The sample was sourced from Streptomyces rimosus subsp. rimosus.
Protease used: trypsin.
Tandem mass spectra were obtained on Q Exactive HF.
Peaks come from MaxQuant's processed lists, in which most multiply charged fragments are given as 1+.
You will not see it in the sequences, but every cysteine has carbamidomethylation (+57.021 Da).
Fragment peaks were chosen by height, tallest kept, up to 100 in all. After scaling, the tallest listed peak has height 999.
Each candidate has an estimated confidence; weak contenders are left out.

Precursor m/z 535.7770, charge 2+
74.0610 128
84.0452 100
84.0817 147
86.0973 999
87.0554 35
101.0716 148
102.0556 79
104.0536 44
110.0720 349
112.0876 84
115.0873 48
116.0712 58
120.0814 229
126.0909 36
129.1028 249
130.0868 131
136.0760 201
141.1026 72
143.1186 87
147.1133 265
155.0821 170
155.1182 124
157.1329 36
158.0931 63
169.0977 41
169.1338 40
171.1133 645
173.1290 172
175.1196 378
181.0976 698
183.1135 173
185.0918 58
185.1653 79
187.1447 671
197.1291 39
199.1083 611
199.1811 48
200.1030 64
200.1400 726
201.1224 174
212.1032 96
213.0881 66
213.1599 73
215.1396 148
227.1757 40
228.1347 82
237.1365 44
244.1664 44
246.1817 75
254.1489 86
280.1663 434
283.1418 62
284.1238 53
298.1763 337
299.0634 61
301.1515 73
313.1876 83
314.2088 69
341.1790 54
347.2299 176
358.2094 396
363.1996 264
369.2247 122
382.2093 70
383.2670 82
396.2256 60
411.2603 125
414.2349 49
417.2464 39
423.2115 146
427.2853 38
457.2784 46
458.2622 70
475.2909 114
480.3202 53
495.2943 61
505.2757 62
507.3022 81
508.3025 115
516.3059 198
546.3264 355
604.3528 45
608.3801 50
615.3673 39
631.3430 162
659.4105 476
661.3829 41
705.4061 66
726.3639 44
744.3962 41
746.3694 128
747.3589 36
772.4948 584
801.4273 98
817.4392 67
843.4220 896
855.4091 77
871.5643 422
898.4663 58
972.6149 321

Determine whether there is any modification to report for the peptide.
No, there is none to report.

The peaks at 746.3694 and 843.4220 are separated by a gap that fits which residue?
With a residue mass of 97.0528, proline (P) matches the gap of 97.0526.

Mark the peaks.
{"175.1196": "y1", "417.2464": "y3", "631.3430": "y5", "746.3694": "y6", "843.4220": "y7", "228.1347": "b2", "158.0931": "y1-NH3", "87.0554": "a1", "200.1400": "a2", "84.0452": "imm. E-H2O", "86.0973": "imm. L/I", "102.0556": "imm. E", "112.0876": "imm. R-NH3"}

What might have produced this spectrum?
NIPDDVLER
Est. probability: 0.99
Close rivals: none in contention

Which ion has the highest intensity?
m/z 86.0973 is labelled imm. L/I, which refers to the immonium ion of leucine or isoleucine.

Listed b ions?
b2.

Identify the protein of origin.
Membrane dipeptidase (Peptidase family M19) (SRIMR7_24930, A0ABY3Z503), residues 227 to 235.

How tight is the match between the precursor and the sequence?
The calculated m/z equals 535.7775; accordingly, the error equals -0.9 ppm.